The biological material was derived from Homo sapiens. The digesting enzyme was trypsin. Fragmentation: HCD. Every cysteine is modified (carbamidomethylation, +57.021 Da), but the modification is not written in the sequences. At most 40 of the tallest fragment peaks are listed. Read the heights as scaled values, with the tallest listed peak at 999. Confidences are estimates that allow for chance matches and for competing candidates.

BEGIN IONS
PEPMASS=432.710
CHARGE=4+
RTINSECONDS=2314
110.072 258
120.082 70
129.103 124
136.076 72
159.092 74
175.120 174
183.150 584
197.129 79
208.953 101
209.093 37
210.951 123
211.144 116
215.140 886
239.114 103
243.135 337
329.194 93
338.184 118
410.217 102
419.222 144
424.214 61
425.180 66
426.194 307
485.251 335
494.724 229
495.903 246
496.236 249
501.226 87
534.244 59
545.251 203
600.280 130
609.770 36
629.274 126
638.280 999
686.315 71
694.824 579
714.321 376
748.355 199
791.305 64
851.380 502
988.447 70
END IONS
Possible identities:
- LEPLGETHHNDFYR	0.99
Formula: C77H110N22O24 | Calculated mass: 1726.8063 Da | Explained intensity: 84% | Cleavages seen: 12 of 13 | From protein: ADP-ribosylation factor-like protein 13B (ARL13B, Q3SXY8) | Location: 394-407 | Taxon: Homo sapiens | Stretches of unproven order: L1-E2
Marked peaks: 110.072: Imm-H, 120.082: Imm-F, 136.076: Imm-Y, 175.120: y1, 183.150: int PL-CO, 211.144: int PL, 215.140: a2, 239.114: int TH, 243.135: b2, 338.184: y2, 425.180: int GETH, 426.194: y6 2+, 485.251: y3, 494.724: y7 2+, 495.903: y12 3+, 496.236: y12 3+ isotope, 545.251: y8 2+, 600.280: y4, 609.770: y9 2+, 629.274: y10-H2O 2+, 638.280: y10 2+, 686.315: y11-NH3 2+, 694.824: y11 2+, 714.321: y5, 851.380: y6, 988.447: y7